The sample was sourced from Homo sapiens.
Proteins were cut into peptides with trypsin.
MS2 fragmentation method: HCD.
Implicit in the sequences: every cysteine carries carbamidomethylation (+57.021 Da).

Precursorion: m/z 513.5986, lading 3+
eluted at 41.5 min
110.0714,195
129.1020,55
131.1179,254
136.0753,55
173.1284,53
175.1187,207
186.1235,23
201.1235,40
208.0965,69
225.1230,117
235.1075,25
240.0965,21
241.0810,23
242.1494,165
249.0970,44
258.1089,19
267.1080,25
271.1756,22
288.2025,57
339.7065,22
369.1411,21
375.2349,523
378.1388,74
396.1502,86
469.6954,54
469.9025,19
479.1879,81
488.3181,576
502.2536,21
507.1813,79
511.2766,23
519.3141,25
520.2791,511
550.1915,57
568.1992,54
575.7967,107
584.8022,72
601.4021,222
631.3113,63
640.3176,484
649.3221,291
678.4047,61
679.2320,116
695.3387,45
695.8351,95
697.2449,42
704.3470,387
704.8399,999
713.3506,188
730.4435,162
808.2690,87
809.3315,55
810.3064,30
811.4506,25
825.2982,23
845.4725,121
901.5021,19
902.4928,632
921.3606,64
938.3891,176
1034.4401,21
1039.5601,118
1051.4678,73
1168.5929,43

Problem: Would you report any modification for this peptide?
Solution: Yep: deamidation on Q8.

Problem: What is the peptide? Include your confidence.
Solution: LQEEHGDQ(deam)LLSIR [0.99]

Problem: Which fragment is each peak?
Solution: imm(H) 110.0714, int(LS-CO) 173.1284, y1 175.1187, int(LS) 201.1235, b2-NH3 225.1230, int(QE-H2O) 240.0965, b2 242.1494, int(EH-H2O) 249.0970, int(QE) 258.1089, int(EH) 267.1080, y2-NH3 271.1756, y2 288.2025, y3 375.2349, int(EEH-H2O) 378.1388, int(EEH) 396.1502, b8 2+ 469.6954, y4 488.3181, y9-H2O 2+ 511.2766, y9 2+ 520.2791, y10-H2O 2+ 575.7967, y10 2+ 584.8022, y5 601.4021, y11-H2O 2+ 640.3176, y11 2+ 649.3221, y12-H2O 2+ 704.3470, y12-NH3 2+ 704.8399, y12 2+ 713.3506, y6 730.4435, y7 845.4725, y8 902.4928, b8-NH3 921.3606, b8 938.3891, b9-NH3 1034.4401, y9 1039.5601, b9 1051.4678, y10 1168.5929

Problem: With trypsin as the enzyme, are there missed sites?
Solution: None were missed.